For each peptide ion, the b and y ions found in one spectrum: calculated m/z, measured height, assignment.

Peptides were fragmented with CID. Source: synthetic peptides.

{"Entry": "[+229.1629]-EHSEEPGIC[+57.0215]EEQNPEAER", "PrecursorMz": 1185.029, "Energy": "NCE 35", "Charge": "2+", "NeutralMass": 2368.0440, "peaks": [[359.213,5,"b1"],[375.199,3,"y3"],[496.272,11,"b2"],[583.304,9,"b3"],[601.294,16,"y5"],[699.314,1,"b10^2+"],[712.346,29,"b4"],[715.337,7,"y6"],[716.312,1,"y12^2+"],[841.389,61,"b5"],[843.396,11,"y7"],[933.412,2,"b14^2+"],[938.442,3,"b6"],[972.438,14,"y8"],[995.463,5,"b7"],[997.934,1,"b15^2+"],[1005.927,11,"y17^2+"],[1101.481,5,"y9"],[1108.547,12,"b8"],[1261.511,17,"y10"],[1268.578,1,"b9"],[1374.595,3,"y11"],[1397.620,9,"b10"],[1431.617,7,"y12"],[1526.663,11,"b11"],[1528.670,100,"y13"],[1654.722,6,"b12"],[1657.712,16,"y14"],[1768.765,15,"b13"],[1786.755,8,"y15"],[1873.787,10,"y16"],[1994.860,2,"b15"]]}

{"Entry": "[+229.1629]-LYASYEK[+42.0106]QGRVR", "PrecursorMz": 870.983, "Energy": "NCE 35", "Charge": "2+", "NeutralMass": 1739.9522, "peaks": [[274.187,6,"y2"],[343.254,49,"b1"],[393.241,2,"y6^2+"],[430.288,3,"y3"],[457.762,2,"y7^2+"],[487.310,8,"y4"],[506.318,55,"b2"],[539.294,3,"y8^2+"],[563.803,2,"b7^2+"],[577.355,43,"b3"],[582.810,4,"y9^2+"],[615.369,9,"y5"],[618.328,6,"y10^2+"],[627.832,2,"b8^2+"],[656.343,7,"b9^2+"],[664.387,34,"b4"],[699.860,18,"y11^2+"],[734.393,24,"b10^2+"],[783.927,46,"b11^2+"],[785.474,89,"y6"],[827.450,42,"b5"],[914.517,8,"y7"],[956.493,100,"b6"],[1077.580,11,"y8"],[1126.598,28,"b7"],[1164.612,16,"y9"],[1235.649,14,"y10"],[1254.657,18,"b8"],[1311.678,7,"b9"],[1398.712,17,"y11"],[1467.779,15,"b10"],[1566.848,34,"b11"]]}

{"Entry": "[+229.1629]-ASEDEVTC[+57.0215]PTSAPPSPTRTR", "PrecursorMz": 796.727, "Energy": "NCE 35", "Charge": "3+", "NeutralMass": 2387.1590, "peaks": [[276.167,2,"y2"],[301.207,3,"b1"],[315.688,2,"y5^2+"],[359.204,3,"y6^2+"],[388.239,2,"b2"],[407.730,4,"y7^2+"],[456.257,26,"y8^2+"],[491.775,6,"y9^2+"],[517.282,8,"b3"],[535.291,7,"y10^2+"],[630.368,3,"y5"],[632.309,57,"b4"],[634.341,17,"y12^2+"],[714.357,10,"y13^2+"],[717.400,5,"y6"],[761.352,49,"b5"],[764.880,73,"y14^2+"],[814.453,38,"y7"],[860.420,22,"b6"],[878.936,100,"y16^2+"],[911.506,23,"y8"],[936.449,14,"y17^2+"],[961.468,16,"b7"],[982.543,2,"y9"],[1044.487,19,"y19^2+"],[1057.007,5,"b18^2+"],[1069.575,1,"y10"],[1107.531,22,"b19^2+"],[1121.498,29,"b8"],[1267.675,4,"y12"],[1319.599,2,"b10"],[1406.631,2,"b11"],[1477.668,7,"b12"]]}

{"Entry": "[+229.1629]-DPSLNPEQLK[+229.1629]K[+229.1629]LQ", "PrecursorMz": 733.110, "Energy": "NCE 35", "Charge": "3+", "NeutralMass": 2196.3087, "peaks": [[345.197,33,"b1"],[487.842,3,"y4^2+"],[529.282,4,"b3"],[544.384,4,"y5^2+"],[608.413,17,"y6^2+"],[617.418,9,"y3"],[642.366,7,"b4"],[721.461,21,"y8^2+"],[756.409,22,"b5"],[778.482,10,"y9^2+"],[790.956,12,"b10^2+"],[835.024,4,"y10^2+"],[853.462,1,"b6"],[878.540,3,"y11^2+"],[927.067,100,"y12^2+"],[969.585,2,"b11^2+"],[974.676,7,"y4"],[982.504,10,"b7"],[1026.127,3,"b12^2+"],[1087.760,4,"y5"],[1110.563,2,"b8"],[1215.819,3,"y6"],[1223.647,2,"b9"],[1441.914,3,"y8"]]}

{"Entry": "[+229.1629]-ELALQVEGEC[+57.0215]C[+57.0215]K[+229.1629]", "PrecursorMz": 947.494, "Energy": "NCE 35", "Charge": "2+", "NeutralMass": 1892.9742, "peaks": [[359.213,34,"b1"],[376.276,11,"y1"],[472.297,45,"b2"],[536.306,12,"y2"],[543.334,76,"b3"],[656.418,54,"b4"],[696.337,41,"y3"],[768.392,1,"y11^2+"],[784.477,86,"b5"],[825.380,11,"y4"],[882.401,100,"y5"],[883.545,78,"b6"],[1011.444,80,"y6"],[1012.588,83,"b7"],[1069.609,9,"b8"],[1110.512,72,"y7"],[1198.652,23,"b9"],[1238.571,41,"y8"],[1351.655,41,"y9"],[1358.682,5,"b10"],[1422.692,29,"y10"],[1518.713,6,"b11"],[1535.776,20,"y11"]]}

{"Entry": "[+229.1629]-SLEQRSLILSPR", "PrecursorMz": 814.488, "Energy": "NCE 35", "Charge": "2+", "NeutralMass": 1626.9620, "peaks": [[272.172,9,"y2"],[317.202,13,"b1"],[359.204,13,"y3"],[430.286,9,"b2"],[471.298,3,"y8^2+"],[472.288,9,"y4"],[522.306,9,"b7^2+"],[535.327,50,"y9^2+"],[559.329,61,"b3"],[578.848,17,"b8^2+"],[585.372,6,"y5"],[599.849,9,"y10^2+"],[635.390,13,"b9^2+"],[656.391,19,"y11^2+"],[678.906,37,"b10^2+"],[687.387,11,"b4"],[698.456,10,"y6"],[727.432,33,"b11^2+"],[785.488,100,"y7"],[843.489,9,"b5"],[930.521,6,"b6"],[941.589,3,"y8"],[1043.605,3,"b7"],[1069.648,51,"y9"],[1156.689,11,"b8"],[1198.690,3,"y10"],[1269.773,24,"b9"],[1311.774,4,"y11"],[1356.805,27,"b10"],[1453.858,23,"b11"]]}

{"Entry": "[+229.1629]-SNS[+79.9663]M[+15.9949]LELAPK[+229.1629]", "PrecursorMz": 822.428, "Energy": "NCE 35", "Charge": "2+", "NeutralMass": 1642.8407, "peaks": [[317.202,4,"b1"],[376.276,21,"y1"],[431.245,5,"b2"],[473.328,100,"y2"],[544.366,25,"y3"],[598.244,2,"b3"],[607.309,3,"y8^2+"],[657.450,26,"y4"],[664.330,4,"y9^2+"],[745.279,8,"b4"],[786.492,16,"y5"],[858.363,7,"b5"],[899.576,7,"y6"],[987.406,18,"b6"],[1046.612,14,"y7"],[1100.490,20,"b7"],[1171.527,42,"b8"],[1213.610,1,"y8"],[1268.579,4,"b9"],[1327.653,2,"y9"]]}